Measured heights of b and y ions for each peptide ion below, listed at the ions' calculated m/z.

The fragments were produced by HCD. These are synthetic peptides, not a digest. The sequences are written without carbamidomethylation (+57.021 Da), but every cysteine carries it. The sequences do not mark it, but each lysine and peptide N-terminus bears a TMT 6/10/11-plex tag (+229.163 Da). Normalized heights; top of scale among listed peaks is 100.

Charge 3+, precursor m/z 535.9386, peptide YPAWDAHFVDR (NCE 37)
BEGIN PEAKS
175.119 , 52 <y1>
290.146 , 5 <y2>
337.174 , 46 <y5^2+>
372.693 , 17 <y6^2+>
389.214 , 25 <y3>
393.234 , 55 <b1>
430.206 , 3 <y7^2+>
490.286 , 8 <b2>
523.246 , 4 <y8^2+>
535.766 , 6 <b7^2+>
536.283 , 100 <y4>
561.323 , 62 <b3>
607.291 , 5 <y10^2+>
673.342 , 30 <y5>
744.379 , 19 <y6>
747.403 , 7 <b4>
859.406 , 17 <y7>
862.430 , 50 <b5>
933.467 , 22 <b6>
1045.485 , 4 <y8>
END PEAKS

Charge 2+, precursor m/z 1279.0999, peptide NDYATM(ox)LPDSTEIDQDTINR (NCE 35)
BEGIN PEAKS
175.119 , 20 <y1>
289.162 , 4 <y2>
344.213 , 21 <b1>
402.246 , 6 <y3>
459.240 , 100 <b2>
503.294 , 77 <y4>
618.321 , 7 <y5>
622.303 , 41 <b3>
693.341 , 49 <b4>
746.379 , 81 <y6>
794.388 , 37 <b5>
861.406 , 11 <y7>
941.424 , 26 <b6>
974.490 , 14 <y8>
1054.508 , 20 <b7>
1103.533 , 10 <y9>
1204.580 , 11 <y10>
1266.587 , 9 <b9>
1291.612 , 69 <y11>
1503.692 , 67 <y13>
1616.776 , 14 <y14>
END PEAKS

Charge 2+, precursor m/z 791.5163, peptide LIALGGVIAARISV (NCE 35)
BEGIN PEAKS
205.118 , 5 <y2>
318.202 , 1 <y3>
343.254 , 100 <b1>
456.338 , 62 <b2>
474.303 , 5 <y4>
527.375 , 61 <b3>
545.341 , 5 <y5>
616.378 , 10 <y6>
632.919 , 34 <b11^2+>
640.460 , 31 <b4>
689.461 , 8 <b12^2+>
697.481 , 13 <b5>
729.462 , 11 <y7>
732.977 , 12 <b13^2+>
754.502 , 25 <b6>
828.530 , 4 <y8>
853.571 , 45 <b7>
885.552 , 16 <y9>
942.573 , 66 <y10>
966.655 , 21 <b8>
1037.692 , 11 <b9>
1055.657 , 46 <y11>
1108.729 , 7 <b10>
1126.694 , 84 <y12>
1239.778 , 81 <y13>
END PEAKS

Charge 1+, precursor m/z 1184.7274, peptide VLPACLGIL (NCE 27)
BEGIN PEAKS
329.239 , 29 <b1>
442.323 , 100 <b2>
539.375 , 3 <b3>
575.322 , 2 <y5>
610.413 , 22 <b4>
743.412 , 41 <y7>
770.443 , 26 <b5>
856.496 , 24 <y8>
883.527 , 35 <b6>
940.549 , 27 <b7>
1053.633 , 57 <b8>
END PEAKS

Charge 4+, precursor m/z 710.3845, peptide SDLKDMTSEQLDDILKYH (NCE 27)
BEGIN PEAKS
156.077 , 100 <y1>
319.140 , 62 <y2>
338.703 , 24 <y3^2+>
395.245 , 43 <y4^2+>
432.229 , 22 <b2>
451.789 , 70 <b4^2+>
509.303 , 76 <b5^2+>
566.814 , 8 <y7^2+>
574.823 , 16 <b6^2+>
607.980 , 3 <y13^3+>
623.356 , 5 <y8^2+>
625.347 , 32 <b7^2+>
668.863 , 19 <b8^2+>
676.398 , 35 <y3>
687.385 , 5 <y9^2+>
733.384 , 35 <b9^2+>
789.482 , 24 <y4>
797.413 , 41 <b10^2+>
803.103 , 8 <y16^3+>
840.799 , 68 <b16^3+>
853.955 , 8 <b11^2+>
895.154 , 70 <b17^3+>
902.571 , 3 <b4>
911.466 , 27 <y13^2+>
968.982 , 54 <y14^2+>
1017.598 , 3 <b5>
1025.524 , 14 <b14^2+>
1082.066 , 3 <b15^2+>
1132.620 , 5 <y7>
END PEAKS

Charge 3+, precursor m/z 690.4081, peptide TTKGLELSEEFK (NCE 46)
BEGIN PEAKS
331.218 , 52 <b1>
376.276 , 95 <y1>
395.265 , 16 <b3^2+>
423.776 , 45 <b4^2+>
432.266 , 29 <b2>
480.318 , 43 <b5^2+>
523.344 , 74 <y2>
544.839 , 100 <b6^2+>
601.381 , 26 <b7^2+>
644.897 , 23 <b8^2+>
652.387 , 38 <y3>
709.419 , 16 <b9^2+>
773.940 , 9 <b10^2+>
781.429 , 18 <y4>
789.523 , 11 <b3>
846.545 , 21 <b4>
868.461 , 40 <y5>
870.003 , 2 <y11^2+>
959.629 , 12 <b5>
981.545 , 20 <y6>
1088.672 , 27 <b6>
1110.588 , 10 <y7>
1201.756 , 5 <b7>
1223.672 , 5 <y8>
1280.694 , 10 <y9>
1288.788 , 3 <b8>
1417.830 , 3 <b9>
END PEAKS

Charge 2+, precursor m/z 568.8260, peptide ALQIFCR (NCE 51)
BEGIN PEAKS
175.119 , 58 <y1>
301.207 , 95 <b1>
335.150 , 11 <y2>
414.291 , 100 <b2>
482.218 , 8 <y3>
542.350 , 98 <b3>
595.302 , 4 <y4>
655.434 , 5 <b4>
723.361 , 2 <y5>
836.445 , 2 <y6>
END PEAKS